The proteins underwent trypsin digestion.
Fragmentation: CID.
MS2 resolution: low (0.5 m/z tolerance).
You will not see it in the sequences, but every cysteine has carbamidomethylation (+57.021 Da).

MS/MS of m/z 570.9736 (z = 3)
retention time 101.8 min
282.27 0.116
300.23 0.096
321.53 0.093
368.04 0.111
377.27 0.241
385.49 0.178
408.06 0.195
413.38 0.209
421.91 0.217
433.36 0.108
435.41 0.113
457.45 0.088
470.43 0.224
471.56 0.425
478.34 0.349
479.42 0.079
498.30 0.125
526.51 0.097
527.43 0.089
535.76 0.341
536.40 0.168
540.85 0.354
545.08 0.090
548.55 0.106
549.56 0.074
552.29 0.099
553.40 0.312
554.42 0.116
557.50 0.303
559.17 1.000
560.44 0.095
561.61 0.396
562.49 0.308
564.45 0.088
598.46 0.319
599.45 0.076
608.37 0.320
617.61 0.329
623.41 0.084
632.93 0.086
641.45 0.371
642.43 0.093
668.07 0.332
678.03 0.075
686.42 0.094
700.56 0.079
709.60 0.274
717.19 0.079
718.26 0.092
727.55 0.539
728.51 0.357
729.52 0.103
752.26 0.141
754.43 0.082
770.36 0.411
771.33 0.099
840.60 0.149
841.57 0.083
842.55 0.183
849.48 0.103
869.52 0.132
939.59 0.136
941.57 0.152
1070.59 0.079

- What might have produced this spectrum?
  KLDLQPFVEYTTTR, 99%

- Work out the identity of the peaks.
  471.56 b8++, 770.36 y6, 641.45 y5, 478.34 y4, 535.76 b9++, 668.07 b11++, 617.61 b10++, 608.37 b10-H2O++, 598.46 b5, 557.50 y9++, 709.60 b12-H2O++, 377.27 y3, 470.43 b4, 421.91 b7++, 842.55 b7, 941.57 b8, 869.52 y7, 435.41 y7++, 771.33 y6 13C, 642.43 y5 13C, 623.41 y5-H2O, 1070.59 b9, 479.42 y4 13C, 599.45 b5 13C, 678.03 y11++

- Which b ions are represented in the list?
  b4, b5, b7, b8, b9, b10 and b11.

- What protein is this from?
  CYTH domain-containing protein (A0A8W8JYG4), residues 343 to 356 (other genes whose proteins hold it: 2).

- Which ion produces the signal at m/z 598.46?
  You are looking at b5 at m/z 598.46, which corresponds to the first 5 residues (KLDLQ), charge 1+.

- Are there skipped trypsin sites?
  1, located after K1.